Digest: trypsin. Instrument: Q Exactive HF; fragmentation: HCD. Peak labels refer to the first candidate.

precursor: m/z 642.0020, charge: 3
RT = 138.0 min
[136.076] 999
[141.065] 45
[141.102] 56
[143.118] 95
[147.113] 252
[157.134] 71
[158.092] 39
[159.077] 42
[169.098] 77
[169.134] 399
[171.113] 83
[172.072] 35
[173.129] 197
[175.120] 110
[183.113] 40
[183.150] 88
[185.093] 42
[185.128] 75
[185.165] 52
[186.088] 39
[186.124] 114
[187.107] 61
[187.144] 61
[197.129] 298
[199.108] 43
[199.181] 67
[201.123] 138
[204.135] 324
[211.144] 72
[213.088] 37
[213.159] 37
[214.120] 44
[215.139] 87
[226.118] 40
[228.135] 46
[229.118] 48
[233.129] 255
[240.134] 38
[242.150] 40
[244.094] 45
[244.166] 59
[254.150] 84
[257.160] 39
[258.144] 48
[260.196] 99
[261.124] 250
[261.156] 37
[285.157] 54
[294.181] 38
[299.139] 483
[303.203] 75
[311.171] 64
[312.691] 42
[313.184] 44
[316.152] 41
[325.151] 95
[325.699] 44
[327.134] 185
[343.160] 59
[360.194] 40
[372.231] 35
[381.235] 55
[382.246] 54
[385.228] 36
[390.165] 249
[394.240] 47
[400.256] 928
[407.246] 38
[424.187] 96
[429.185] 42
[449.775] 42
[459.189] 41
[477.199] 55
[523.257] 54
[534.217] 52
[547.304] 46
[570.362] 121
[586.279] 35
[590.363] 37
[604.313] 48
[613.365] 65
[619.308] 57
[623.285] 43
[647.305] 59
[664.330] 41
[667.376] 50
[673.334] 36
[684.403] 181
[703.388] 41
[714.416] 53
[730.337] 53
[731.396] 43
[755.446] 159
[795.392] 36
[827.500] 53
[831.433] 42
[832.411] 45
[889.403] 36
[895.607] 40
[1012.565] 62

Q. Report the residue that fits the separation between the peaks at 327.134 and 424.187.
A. The two peaks differ by 97.053; this matches proline (P), residue mass 97.053.

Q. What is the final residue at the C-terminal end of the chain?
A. Lysine (K).

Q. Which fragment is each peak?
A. 147.113 -> y1 +K, 204.135 -> y2 +G, 303.203 -> y3 +V, 400.256 -> y4 +P, 570.362 -> y6 +GL, 684.403 -> y7 +N, 755.446 -> y8 +A, 327.134 -> b2 +YY, 424.187 -> b3 +P, 523.257 -> b4 +V, 186.124 -> y2-H2O, 187.107 -> y2-NH3, 382.246 -> y4-H2O, 667.376 -> y7-NH3, 299.139 -> a2, 143.118 -> int(GL-CO), 157.134 -> int(LA-CO), 158.092 -> int(AN-CO), 169.134 -> int(PV-CO), 171.113 -> int(GL), 172.072 -> int(NG), 183.150 -> int(LP-CO), 185.128 -> int(LA), 186.088 -> int(AN), 197.129 -> int(PV), 211.144 -> int(LP), 233.129 -> int(YP-CO), 240.134 -> int(SGL-H2O), 242.150 -> int(GLA), 254.150 -> int(PVG), 258.144 -> int(SGL), 261.124 -> int(YP), 285.157 -> int(NGL), 294.181 -> int(PVP), 360.194 -> int(YPV), 390.165 -> int(PYE), 477.199 -> int(PYES), 534.217 -> int(PYESG), 647.305 -> int(PYESGL), 136.076 -> immonium Y

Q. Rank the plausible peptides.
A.
1. YYPVPYESGLANGLPVGK - 99%

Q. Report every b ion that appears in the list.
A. b2, b3 and b4.

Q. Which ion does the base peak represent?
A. Assignment for m/z 136.076: immonium Y, i.e. the immonium ion of tyrosine.

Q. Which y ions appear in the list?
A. y1, y2, y3, y4, y6, y7 and y8.

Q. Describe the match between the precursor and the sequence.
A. The error is +3.3 ppm relative to the theoretical m/z of 641.9999.